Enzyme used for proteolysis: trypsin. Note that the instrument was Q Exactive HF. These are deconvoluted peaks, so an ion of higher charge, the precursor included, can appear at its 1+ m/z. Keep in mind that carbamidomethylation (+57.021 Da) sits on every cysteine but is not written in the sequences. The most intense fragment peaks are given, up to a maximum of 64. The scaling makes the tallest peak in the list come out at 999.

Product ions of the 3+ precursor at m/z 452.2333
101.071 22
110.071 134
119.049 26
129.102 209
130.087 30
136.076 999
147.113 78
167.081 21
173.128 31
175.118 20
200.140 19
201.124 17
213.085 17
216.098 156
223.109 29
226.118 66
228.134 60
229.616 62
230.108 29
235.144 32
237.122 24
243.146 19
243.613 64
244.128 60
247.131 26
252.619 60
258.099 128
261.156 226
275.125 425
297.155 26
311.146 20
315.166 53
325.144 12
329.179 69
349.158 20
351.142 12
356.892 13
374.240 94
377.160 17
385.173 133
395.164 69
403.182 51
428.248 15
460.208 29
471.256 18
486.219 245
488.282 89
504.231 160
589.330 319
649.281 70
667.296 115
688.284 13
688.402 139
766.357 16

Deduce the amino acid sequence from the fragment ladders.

The precursor's neutral mass is 1353.678 Da, given m/z 452.2333 and charge 3+.

The y ladder begins at 19.018 (water plus a proton) and is read from the C-terminus:
y1 147.113: +128.095 = K
y2 261.156: +114.043 = N
y3 374.240: +113.084 = L/I
y4 488.282: +114.042 = N
y5 589.330: +101.048 = T
y6 688.402: +99.072 = V
Interval from the last y ion to the full peptide (MH+): 666.28 = an unassigned stretch

Start at 1.007 (a proton) and follow the b series from the N-terminus:
b2 275.125: +274.118 = maybe H + H
b3 403.182: +128.057 = Q
b4 504.231: +101.049 = T
b5 667.296: +163.065 = Y
b6 766.357: +99.061 = V

Putting the steps together: {274.118}QTYVTNLNK. This is not a full sequence. Each L may be isoleucine.

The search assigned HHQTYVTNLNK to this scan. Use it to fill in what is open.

Gap 274.118 -> HH (274.118)
The whole peptide comes to 1353.679 Da, against 1353.678 measured.

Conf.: almost certain, 99%
Assigned peaks: [(147.11, "y1"), (261.16, "y2"), (374.24, "y3"), (488.28, "y4"), (589.33, "y5"), (688.40, "y6"), (275.13, "b2"), (403.18, "b3"), (504.23, "b4"), (252.62, "b4²⁺"), (667.30, "b5"), (766.36, "b6"), (129.10, "y1-H2O"), (130.09, "y1-NH3"), (243.15, "y2-H2O"), (244.13, "y2-NH3"), (471.26, "y4-NH3"), (385.17, "b3-H2O"), (486.22, "b4-H2O"), (243.61, "b4-H2O²⁺"), (649.28, "b5-H2O"), (325.14, "b5-H2O²⁺"), (247.13, "a2"), (173.13, "VT-CO internal"), (200.14, "NL-CO internal"), (201.12, "VT internal"), (216.10, "TN internal"), (228.13, "NL internal"), (297.16, "VTN-H2O internal"), (315.17, "VTN internal"), (329.18, "TNL internal"), (428.25, "VTNL internal"), (101.07, "Q immonium"), (110.07, "H immonium"), (136.08, "Y immonium")]